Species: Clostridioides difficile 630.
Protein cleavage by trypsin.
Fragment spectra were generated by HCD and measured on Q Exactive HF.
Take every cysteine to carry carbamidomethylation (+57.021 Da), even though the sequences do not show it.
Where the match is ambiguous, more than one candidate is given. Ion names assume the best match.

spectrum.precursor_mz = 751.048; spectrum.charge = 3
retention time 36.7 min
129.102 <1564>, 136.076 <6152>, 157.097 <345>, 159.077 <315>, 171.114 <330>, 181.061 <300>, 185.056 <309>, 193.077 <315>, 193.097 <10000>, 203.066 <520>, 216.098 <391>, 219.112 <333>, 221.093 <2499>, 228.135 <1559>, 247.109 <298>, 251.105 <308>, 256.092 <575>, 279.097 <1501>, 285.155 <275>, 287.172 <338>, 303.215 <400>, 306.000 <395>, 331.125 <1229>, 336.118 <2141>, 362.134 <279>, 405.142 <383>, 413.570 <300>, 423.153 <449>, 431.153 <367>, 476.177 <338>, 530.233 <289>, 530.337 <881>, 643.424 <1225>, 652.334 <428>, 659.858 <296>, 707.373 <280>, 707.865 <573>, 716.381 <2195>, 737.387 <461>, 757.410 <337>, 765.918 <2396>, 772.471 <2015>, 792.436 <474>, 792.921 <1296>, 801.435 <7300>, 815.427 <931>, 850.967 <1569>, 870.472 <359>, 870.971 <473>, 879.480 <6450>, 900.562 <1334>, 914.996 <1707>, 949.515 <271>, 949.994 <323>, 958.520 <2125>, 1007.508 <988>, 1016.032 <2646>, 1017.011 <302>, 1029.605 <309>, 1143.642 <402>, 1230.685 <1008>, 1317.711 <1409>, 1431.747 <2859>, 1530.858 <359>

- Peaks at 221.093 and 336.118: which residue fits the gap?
  Here the gap is 115.025, a match for aspartate (D) with its residue mass of 115.027.

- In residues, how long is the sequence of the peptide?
  Its length is 21 residues.

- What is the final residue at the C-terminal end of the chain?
  That is lysine (K).

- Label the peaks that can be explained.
  y1-H2O 129.102, Imm-Y 136.076, internal-GV 157.097, internal-SA 159.077, internal-VA 171.114, internal-DS-H2O 185.056, a2 193.097, internal-DS 203.066, internal-SAG 216.098, b2 221.093, internal-LN 228.135, internal-YD 279.097, internal-AVN 285.155, y2 303.215, internal-SNE 331.125, b3 336.118, b4-H2O 405.142, b4 423.153, b5-H2O 476.177, y4 530.337, y5 643.424, y12-H2O 2+ 707.373, y12-NH3 2+ 707.865, y12 2+ 716.381, y13-NH3 2+ 757.410, y13 2+ 765.918, y6 772.471, y14-H2O 2+ 792.436, y14-NH3 2+ 792.921, y14 2+ 801.435, y15 2+ 850.967, y16-H2O 2+ 870.472, y16-NH3 2+ 870.971, y16 2+ 879.480, y7 900.562, y17 2+ 914.996, y18-H2O 2+ 949.515, y18-NH3 2+ 949.994, y18 2+ 958.520, y19-NH3 2+ 1007.508, y19 2+ 1016.032, y8 1029.605, y9 1143.642, y10 1230.685, y11 1317.711, y12 1431.747

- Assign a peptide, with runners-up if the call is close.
  GYDSAGVAVNSSNEKELNIRK
Estimated probability: 99%
Alternatives: n/a

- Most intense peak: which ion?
  Peak m/z 193.097 -> a2: the first 2 residues (GY), charge 1+, minus CO.

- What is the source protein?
  Glutamine--fructose-6-phosphate aminotransferase [isomerizing] (glmS, Q18CK9), residues 28 to 48.